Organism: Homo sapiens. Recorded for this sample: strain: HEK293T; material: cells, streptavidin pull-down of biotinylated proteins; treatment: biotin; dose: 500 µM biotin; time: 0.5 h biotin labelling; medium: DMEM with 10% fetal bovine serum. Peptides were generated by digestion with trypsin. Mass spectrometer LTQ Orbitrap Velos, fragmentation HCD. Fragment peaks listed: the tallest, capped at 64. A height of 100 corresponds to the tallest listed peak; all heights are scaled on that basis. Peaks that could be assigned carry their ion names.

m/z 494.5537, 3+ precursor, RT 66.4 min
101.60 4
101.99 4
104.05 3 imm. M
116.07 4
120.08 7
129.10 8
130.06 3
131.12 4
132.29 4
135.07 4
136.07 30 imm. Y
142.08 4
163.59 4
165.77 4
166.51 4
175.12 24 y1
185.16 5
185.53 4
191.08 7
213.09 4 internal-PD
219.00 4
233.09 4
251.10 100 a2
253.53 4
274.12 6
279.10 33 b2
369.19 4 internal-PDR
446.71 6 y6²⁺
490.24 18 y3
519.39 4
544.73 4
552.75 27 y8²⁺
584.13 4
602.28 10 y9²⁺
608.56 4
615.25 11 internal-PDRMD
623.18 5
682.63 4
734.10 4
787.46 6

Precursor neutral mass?
Take the m/z, subtract 1.00728, multiply what remains by 3, and you get 1480.639 Da.

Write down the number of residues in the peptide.
Its length is 11 residues.

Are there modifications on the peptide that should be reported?
No modification to report.

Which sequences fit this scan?
DYVPDRMDWER
Posterior probability: 0.99

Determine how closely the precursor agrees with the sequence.
That is an error of -0.8 ppm, since the calculated m/z is 494.5541.

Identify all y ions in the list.
y1, y3, y6, y8 and y9.